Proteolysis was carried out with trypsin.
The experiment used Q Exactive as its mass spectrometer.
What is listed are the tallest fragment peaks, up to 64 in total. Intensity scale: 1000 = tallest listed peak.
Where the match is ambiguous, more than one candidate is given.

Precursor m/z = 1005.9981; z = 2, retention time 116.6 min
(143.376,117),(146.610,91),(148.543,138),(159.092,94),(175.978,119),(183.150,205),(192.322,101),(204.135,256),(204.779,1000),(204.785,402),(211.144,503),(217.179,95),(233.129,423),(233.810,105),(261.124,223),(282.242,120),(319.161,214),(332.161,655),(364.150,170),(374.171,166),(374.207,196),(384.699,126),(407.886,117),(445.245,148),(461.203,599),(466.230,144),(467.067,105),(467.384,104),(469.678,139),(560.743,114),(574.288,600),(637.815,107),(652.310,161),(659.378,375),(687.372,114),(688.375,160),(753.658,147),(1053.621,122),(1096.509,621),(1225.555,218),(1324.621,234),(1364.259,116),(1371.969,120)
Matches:
1) LPYAEIVEPFEAWFDGK | 0.99
Chemical formula: C98H135N19O27 | Theoretical neutral mass: 2009.9775 Da | Error: +2.1 ppm | Cleavages seen: 11 of 16 | Observed mass: 2009.982 Da | Order not shown by the fragments: L1-P2, P9-A12, G16-K17
Peak assignments:
(143.376,117) = n/a,(146.610,91) = n/a,(148.543,138) = n/a,(159.092,94) = W immonium,(175.978,119) = n/a,(183.150,205) = a2+,(192.322,101) = n/a,(204.135,256) = y2+,(204.779,1000) = n/a,(204.785,402) = n/a,(211.144,503) = b2+,(217.179,95) = n/a,(233.129,423) = n/a,(233.810,105) = n/a,(261.124,223) = n/a,(282.242,120) = n/a,(319.161,214) = y3+,(332.161,655) = int. PYA,(364.150,170) = int. YAE,(374.171,166) = int. EPF,(374.207,196) = b3+,(384.699,126) = n/a,(407.886,117) = n/a,(445.245,148) = b4+,(461.203,599) = int. PYAE,(466.230,144) = y4+,(467.067,105) = n/a,(467.384,104) = n/a,(469.678,139) = n/a,(560.743,114) = n/a,(574.288,600) = b5+,(637.815,107) = n/a,(652.310,161) = y5+,(659.378,375) = a6+,(687.372,114) = b6+,(688.375,160) = n/a,(753.658,147) = n/a,(1053.621,122) = n/a,(1096.509,621) = y9+,(1225.555,218) = y10+,(1324.621,234) = y11+,(1364.259,116) = n/a,(1371.969,120) = n/a